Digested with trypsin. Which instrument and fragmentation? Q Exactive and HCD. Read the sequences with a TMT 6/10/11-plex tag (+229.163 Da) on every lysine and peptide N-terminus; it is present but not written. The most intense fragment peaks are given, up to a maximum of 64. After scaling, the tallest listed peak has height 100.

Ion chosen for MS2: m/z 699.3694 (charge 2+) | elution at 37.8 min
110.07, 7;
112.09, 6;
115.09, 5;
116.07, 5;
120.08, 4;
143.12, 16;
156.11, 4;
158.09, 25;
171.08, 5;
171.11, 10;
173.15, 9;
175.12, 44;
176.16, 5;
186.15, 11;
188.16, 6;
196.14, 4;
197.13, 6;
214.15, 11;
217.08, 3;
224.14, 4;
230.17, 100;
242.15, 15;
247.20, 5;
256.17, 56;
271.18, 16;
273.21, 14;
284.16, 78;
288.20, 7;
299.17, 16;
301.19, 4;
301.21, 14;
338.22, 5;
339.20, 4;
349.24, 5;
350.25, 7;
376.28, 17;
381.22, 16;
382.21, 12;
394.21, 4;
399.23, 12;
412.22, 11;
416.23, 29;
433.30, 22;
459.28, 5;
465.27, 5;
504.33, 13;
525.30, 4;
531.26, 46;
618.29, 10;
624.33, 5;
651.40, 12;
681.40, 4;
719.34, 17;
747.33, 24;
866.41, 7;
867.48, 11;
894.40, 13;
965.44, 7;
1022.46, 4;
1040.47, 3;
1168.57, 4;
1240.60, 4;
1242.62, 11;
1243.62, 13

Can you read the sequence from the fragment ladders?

Precursor m/z 699.3694 at 2+ works out to 1396.724 Da neutral mass.

y ions, from the C-terminus, starting at water plus a proton (19.018):
y1 376.28: +357.26 = K(+229.16)
y2 433.30: +57.02 = G
y3 504.33: +71.03 = A
y4 651.40: +147.07 = F
y6 867.48: +216.08 = a gap that may be C + L/I, or D + T, or E + S (this step gives no order)
Between the last y ion and the whole peptide (MH+): 530.25 = a gap that may be D + W, after taking off the terminal +229.16 (this step gives no order)

b ladder from the N-terminus, baseline proton = 1.007:
b1 301.21: +300.20 = A with the terminal +229.16
b2 416.23: +115.02 = D
b3 531.26: +115.03 = D
b4 618.29: +87.03 = S
b5 747.33: +129.04 = E
b6 894.40: +147.07 = F
b7 965.44: +71.04 = A
b8 1022.46: +57.02 = G
(MH+ - H2O) less the final b ion: 357.26 = K(+229.16)

The peptide in the match is ADDSEFAGK, at 1396.724 Da by calculation.

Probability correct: 99%
Peak labels: [(230.17, "tag ion"), (531.26, "b3"), (416.23, "b2"), (747.33, "b5"), (433.30, "y2"), (719.34, "a5"), (376.28, "y1"), (301.21, "b1"), (273.21, "a1"), (504.33, "y3"), (894.40, "b6"), (651.40, "y4"), (867.48, "y6"), (618.29, "b4"), (965.44, "b7"), (866.41, "a6"), (120.08, "imm. F"), (1022.46, "b8")]